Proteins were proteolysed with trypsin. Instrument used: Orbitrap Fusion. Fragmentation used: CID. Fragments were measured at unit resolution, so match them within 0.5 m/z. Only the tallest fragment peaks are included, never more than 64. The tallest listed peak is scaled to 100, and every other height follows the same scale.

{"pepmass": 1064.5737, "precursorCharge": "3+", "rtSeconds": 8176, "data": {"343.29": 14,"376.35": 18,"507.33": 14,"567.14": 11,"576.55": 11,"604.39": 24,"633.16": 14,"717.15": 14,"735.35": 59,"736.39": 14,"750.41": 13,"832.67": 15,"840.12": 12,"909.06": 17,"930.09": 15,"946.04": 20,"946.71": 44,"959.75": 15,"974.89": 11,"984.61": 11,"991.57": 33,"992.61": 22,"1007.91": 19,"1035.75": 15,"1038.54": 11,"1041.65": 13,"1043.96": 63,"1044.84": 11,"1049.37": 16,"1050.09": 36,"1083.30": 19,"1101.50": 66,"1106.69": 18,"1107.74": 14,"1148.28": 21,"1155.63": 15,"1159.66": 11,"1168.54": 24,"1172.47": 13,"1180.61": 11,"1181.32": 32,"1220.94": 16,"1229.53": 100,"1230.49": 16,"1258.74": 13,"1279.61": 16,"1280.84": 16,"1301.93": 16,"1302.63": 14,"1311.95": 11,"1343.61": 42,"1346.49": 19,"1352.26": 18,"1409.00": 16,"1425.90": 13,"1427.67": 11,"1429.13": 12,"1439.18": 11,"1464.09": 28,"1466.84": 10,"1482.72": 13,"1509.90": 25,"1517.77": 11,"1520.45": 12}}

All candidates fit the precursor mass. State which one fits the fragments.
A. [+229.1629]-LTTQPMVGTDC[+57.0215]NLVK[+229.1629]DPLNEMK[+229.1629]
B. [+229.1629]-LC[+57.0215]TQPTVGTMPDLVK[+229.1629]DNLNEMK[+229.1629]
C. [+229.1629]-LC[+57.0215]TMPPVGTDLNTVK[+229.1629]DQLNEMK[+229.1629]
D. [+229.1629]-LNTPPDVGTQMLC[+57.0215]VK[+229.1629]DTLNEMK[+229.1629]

C, sequence [+229.1629]-LC[+57.0215]TMPPVGTDLNTVK[+229.1629]DQLNEMK[+229.1629]. b and y ions matched to peaks: 8 for A, 11 for B, 18 for C and 7 for D.

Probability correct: 99%
Peak identities: y18²⁺ (1229.53), b16²⁺ (1101.50), b15²⁺ (1043.96), b4 (735.35), b20²⁺ (1343.61), y6 (991.57), y8 (1464.09), b3 (604.39), y6 M+1 (992.61), y12²⁺ (946.04), y7 (1106.69), y1 (376.35), b21²⁺ (1409.00), b5 or y10²⁺ (832.67), b1 (343.29), b4 M+1 (736.39), y7 M+1 (1107.74), y2 (507.33), y4 (750.41), y17²⁺ (1180.61)